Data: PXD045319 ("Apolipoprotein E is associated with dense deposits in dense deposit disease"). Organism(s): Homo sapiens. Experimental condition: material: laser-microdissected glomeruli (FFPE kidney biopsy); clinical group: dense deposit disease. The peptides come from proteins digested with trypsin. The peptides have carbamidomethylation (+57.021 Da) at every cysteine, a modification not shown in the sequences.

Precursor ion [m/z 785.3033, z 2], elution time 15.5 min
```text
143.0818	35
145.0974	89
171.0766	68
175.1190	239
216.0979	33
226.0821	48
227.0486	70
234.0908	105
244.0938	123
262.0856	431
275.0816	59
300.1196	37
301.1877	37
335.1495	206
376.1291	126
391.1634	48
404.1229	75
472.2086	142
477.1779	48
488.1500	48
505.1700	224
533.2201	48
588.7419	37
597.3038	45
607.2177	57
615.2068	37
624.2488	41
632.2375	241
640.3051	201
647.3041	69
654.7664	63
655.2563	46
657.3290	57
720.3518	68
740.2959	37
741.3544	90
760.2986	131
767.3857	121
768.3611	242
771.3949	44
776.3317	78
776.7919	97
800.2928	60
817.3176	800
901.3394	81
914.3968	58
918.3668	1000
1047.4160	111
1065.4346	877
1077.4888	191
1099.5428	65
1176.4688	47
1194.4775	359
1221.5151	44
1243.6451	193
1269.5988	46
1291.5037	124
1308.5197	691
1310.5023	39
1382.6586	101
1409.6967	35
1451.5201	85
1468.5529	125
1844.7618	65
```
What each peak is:
m/z 175.1190: y1
m/z 335.1495: y2
m/z 472.2086: y3
m/z 632.2375: y4
m/z 760.2986: y5
m/z 817.3176: y6
m/z 918.3668: y7
m/z 1065.4346: y8
m/z 533.2201: y8^2
m/z 1194.4775: y9
m/z 1308.5197: y10
m/z 654.7664: y10^2
m/z 1468.5529: y11
m/z 262.0856: b2
m/z 376.1291: b3
m/z 505.1700: b4
m/z 615.2068: y4-NH3
m/z 800.2928: y6-NH3
m/z 901.3394: y7-NH3
m/z 1047.4160: y8-H2O
m/z 1176.4688: y9-H2O
m/z 588.7419: y9-H2O^2
m/z 1291.5037: y10-NH3
m/z 1451.5201: y11-NH3
m/z 234.0908: a2
m/z 477.1779: a4
m/z 776.7919: precursor-NH3^2
m/z 216.0979: internal NE-CO
m/z 226.0821: internal NE-H2O
m/z 244.0938: internal NE
m/z 275.0816: internal CN
m/z 391.1634: internal NEF
m/z 404.1229: internal CNE
Leading candidate: TCNEFTGQCHCR (0.99)
Error: +0.1 ppm
Explained intensity: 74%
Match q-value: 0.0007
Measured neutral mass: 1568.592 Da